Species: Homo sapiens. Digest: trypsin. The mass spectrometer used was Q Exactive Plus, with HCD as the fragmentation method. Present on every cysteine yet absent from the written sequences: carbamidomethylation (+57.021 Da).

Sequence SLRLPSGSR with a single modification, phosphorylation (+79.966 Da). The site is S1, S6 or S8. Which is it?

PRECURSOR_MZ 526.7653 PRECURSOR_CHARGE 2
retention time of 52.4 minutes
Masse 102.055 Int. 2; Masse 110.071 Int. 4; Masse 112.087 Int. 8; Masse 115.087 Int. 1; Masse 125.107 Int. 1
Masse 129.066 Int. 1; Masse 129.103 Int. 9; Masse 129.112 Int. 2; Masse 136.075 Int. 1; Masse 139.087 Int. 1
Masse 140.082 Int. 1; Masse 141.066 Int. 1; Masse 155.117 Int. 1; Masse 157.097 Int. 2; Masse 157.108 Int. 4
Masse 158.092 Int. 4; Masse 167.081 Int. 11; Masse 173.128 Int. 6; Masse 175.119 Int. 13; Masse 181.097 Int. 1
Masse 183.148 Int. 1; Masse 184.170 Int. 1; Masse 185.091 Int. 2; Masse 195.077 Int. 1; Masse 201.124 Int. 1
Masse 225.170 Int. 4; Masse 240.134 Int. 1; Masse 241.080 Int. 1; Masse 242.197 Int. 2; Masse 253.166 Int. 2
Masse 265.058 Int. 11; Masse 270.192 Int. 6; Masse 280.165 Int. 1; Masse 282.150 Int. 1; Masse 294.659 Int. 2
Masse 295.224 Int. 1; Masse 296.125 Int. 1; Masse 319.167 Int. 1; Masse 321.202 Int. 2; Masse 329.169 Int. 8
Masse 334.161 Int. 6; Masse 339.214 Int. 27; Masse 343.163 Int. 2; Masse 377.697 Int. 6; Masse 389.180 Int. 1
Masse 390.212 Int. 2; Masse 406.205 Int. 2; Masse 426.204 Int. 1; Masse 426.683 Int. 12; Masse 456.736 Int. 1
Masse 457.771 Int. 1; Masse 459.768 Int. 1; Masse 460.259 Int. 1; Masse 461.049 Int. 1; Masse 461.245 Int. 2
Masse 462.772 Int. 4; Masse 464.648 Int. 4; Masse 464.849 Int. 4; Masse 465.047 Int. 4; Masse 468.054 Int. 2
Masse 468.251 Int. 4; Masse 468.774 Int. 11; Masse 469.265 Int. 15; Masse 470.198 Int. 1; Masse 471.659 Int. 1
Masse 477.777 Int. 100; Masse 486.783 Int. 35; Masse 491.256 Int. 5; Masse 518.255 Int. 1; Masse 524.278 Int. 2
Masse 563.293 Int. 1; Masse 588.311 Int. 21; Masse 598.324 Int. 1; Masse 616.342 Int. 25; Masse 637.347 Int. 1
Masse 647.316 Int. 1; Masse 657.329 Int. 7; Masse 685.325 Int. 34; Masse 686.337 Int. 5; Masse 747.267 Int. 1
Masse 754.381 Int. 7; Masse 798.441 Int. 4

Evidence: y_4 at 406.205 and y_6 at 616.342. Fits S1. Does not fit S6. The observation of y_4 at 406.205 and y_6 at 616.342 is consistent with S1 and inconsistent with S8. S1 carries the modification: S[Phospho]LRLPSGSR.

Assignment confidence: 98%
Peak identities:
mz,ion
175.12,y_1
406.21,y_4
616.34,y_6
157.11,y_1-H2O
158.09,y_1-NH3
389.18,y_4-NH3
339.21,b_3-H3PO4
477.78,prec-H3PO4^2+
518.26,prec-NH3^2+
112.09,imm. R-NH3
129.11,imm. R